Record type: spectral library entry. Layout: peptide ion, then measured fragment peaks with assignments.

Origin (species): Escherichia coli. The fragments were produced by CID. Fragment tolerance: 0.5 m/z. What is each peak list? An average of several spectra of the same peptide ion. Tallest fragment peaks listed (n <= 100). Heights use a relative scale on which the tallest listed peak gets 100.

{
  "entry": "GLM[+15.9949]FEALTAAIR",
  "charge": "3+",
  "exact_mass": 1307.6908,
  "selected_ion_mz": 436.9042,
  "peak_list": [[143.10, 5, "a2"], [171.10, 5, "b2"], [173.10, 2], [175.10, 2, "y1"], [215.50, 2], [249.30, 2], [266.30, 7], [267.20, 2], [277.30, 3], [288.30, 4, "y2"], [295.20, 3], [296.30, 1], [306.40, 2], [313.90, 2], [318.20, 4, "b3"], [323.00, 2], [324.60, 5], [325.10, 2], [333.60, 3], [334.30, 2], [337.40, 2], [345.00, 2], [346.70, 2], [348.00, 2], [349.50, 5], [351.20, 2], [353.10, 4], [358.30, 2], [359.30, 17, "y3"], [360.30, 5, "y3 isotope"], [363.30, 2], [366.40, 2], [367.60, 2], [368.50, 2], [372.50, 3], [373.30, 2], [374.40, 17], [375.10, 3], [376.10, 3], [377.00, 2], [380.40, 4], [383.10, 2], [389.80, 9, "b7^2"], [391.30, 4], [392.20, 2], [393.30, 2], [394.20, 2], [397.40, 2], [398.20, 5], [400.40, 2], [401.30, 4], [405.10, 4], [406.00, 3], [407.00, 2], [408.40, 5], [409.50, 10], [410.20, 2], [411.90, 4], [462.40, 2], [466.90, 19, "b9-18^2"], [468.00, 2], [475.80, 13, "b9^2"], [487.40, 38, "y9-18^2"], [495.30, 3], [496.50, 2], [506.50, 2], [511.40, 10, "b10^2"], [512.30, 2], [514.70, 4], [517.30, 1], [518.60, 2], [525.80, 2], [529.00, 4], [529.60, 7], [531.30, 22, "y5"], [532.30, 5, "y5 isotope"], [534.40, 4], [542.60, 2], [545.40, 2], [546.70, 2], [552.40, 2], [560.90, 100, "y10-18^2"], [562.10, 4], [568.40, 3], [569.80, 5, "y10^2"], [585.40, 3], [594.20, 2], [606.30, 2], [626.50, 5], [627.40, 2], [631.40, 1], [665.30, 14, "b6"], [666.40, 5, "b6 isotope"], [697.50, 11, "y7-18"], [698.50, 5, "y7-18 isotope"], [766.40, 1], [778.40, 9, "b7"], [779.50, 4, "b7 isotope"], [826.50, 3], [827.50, 2]]
}
Match confidence: 99%

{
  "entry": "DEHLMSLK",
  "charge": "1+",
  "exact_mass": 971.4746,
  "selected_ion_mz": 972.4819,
  "peak_list": [[346.10, 3], [347.10, 3], [364.20, 13], [365.10, 4], [380.10, 4], [382.10, 24, "b3"], [383.10, 4, "b3 isotope"], [460.00, 3], [467.20, 6], [477.10, 3], [478.20, 20, "y4"], [479.20, 5, "y4 isotope"], [495.20, 43, "b4"], [496.20, 8, "b4 isotope"], [511.20, 3], [550.20, 5], [551.00, 3], [563.30, 4], [564.10, 9], [565.20, 3], [580.10, 3], [582.30, 5], [591.30, 11, "y5"], [592.30, 4, "y5 isotope"], [598.00, 6], [599.10, 3], [600.10, 3], [608.20, 5], [609.10, 4], [626.10, 57, "b5"], [627.10, 15, "b5 isotope"], [627.80, 7], [676.90, 18], [677.20, 34], [677.90, 8], [678.20, 12], [685.20, 3], [693.00, 3], [694.20, 4], [695.20, 38, "b6-18"], [696.20, 12, "b6-18 isotope"], [710.30, 5], [711.20, 6], [713.20, 44, "b6"], [714.20, 12, "b6 isotope"], [728.30, 42, "y6"], [729.30, 14, "y6 isotope"], [779.90, 5], [780.20, 9], [780.50, 4], [780.90, 3], [781.20, 4], [790.10, 4], [791.20, 4], [798.20, 10], [799.20, 4], [808.20, 100, "b7-18"], [808.50, 33], [809.20, 37], [809.50, 14], [826.30, 60, "b7"], [827.20, 21, "b7 isotope"], [828.20, 7], [839.30, 9, "y7-18"], [840.20, 5, "y7-18 isotope"], [843.30, 4], [844.10, 10], [845.20, 5], [855.00, 3], [857.30, 43, "y7"], [858.30, 17, "y7 isotope"], [893.20, 4], [936.40, 4], [937.20, 5], [937.90, 3], [952.60, 4], [953.10, 4], [954.30, 53, "prec-18"], [954.60, 28], [955.20, 33], [956.20, 7]]
}
Match confidence: 99%

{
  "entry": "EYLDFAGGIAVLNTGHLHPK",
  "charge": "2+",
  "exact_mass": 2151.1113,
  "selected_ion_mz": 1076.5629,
  "peak_list": [[381.20, 10, "y3"], [503.20, 10, "b4-18"], [535.60, 10], [546.70, 11], [631.40, 9, "y5"], [632.20, 11], [650.10, 12, "b5-18"], [688.20, 17, "y6"], [704.30, 11], [708.00, 11], [720.80, 16], [722.40, 12], [739.40, 9, "b6"], [742.90, 16, "y15^2"], [773.30, 13], [778.20, 11, "b7-18"], [789.50, 19, "y7"], [799.30, 16], [800.60, 10], [807.70, 12], [816.60, 63, "y16^2"], [817.50, 33], [835.20, 24, "b8-18"], [836.30, 12, "b8-18 isotope"], [853.50, 13, "b8"], [872.30, 9], [874.00, 17, "y17^2"], [884.40, 29], [885.60, 10], [886.40, 12, "y8-17 or b17^2"], [894.60, 16], [903.30, 47, "y8"], [904.30, 21, "y8 isotope"], [912.50, 27], [930.40, 50, "y18^2"], [931.40, 16], [941.40, 12], [943.50, 16], [944.50, 10], [946.10, 35], [946.90, 21], [948.20, 28, "b9-18"], [949.40, 13], [955.20, 39, "b18^2"], [955.80, 25], [966.30, 20, "b9"], [967.50, 12], [998.50, 12, "y9-18"], [999.40, 10], [1003.60, 18], [1004.20, 11], [1012.70, 19], [1013.50, 14], [1016.50, 96, "y9"], [1017.40, 45, "y9 isotope"], [1018.50, 22], [1019.30, 20], [1020.30, 14], [1022.90, 54], [1024.10, 60], [1024.60, 18], [1032.60, 10], [1037.30, 17, "b10"], [1041.30, 50], [1042.20, 26], [1050.00, 17], [1058.60, 97], [1059.60, 65], [1060.20, 32], [1115.40, 40, "y10"], [1116.60, 21, "y10 isotope"], [1117.50, 11], [1118.50, 11], [1136.50, 13, "b11"], [1168.60, 10], [1169.40, 14], [1170.50, 13], [1171.60, 9], [1186.50, 100, "y11"], [1187.60, 52, "y11 isotope"], [1243.40, 10], [1299.70, 17, "y12"], [1300.80, 11, "y12 isotope"], [1356.70, 22, "y13"], [1357.90, 13], [1413.70, 53, "y14"], [1414.70, 30, "y14 isotope"], [1415.90, 14], [1484.60, 19, "y15"], [1485.60, 17, "y15 isotope"], [1753.90, 11, "b17-18"], [1754.90, 10, "b17-18 isotope"], [1771.80, 12, "b17"], [1772.80, 12, "b17 isotope"], [1890.90, 17, "b18-18"], [1891.90, 20, "b18-18 isotope"], [1892.90, 13], [1908.90, 25, "b18"], [1909.90, 23, "b18 isotope"], [1910.90, 12]]
}
Match confidence: 99%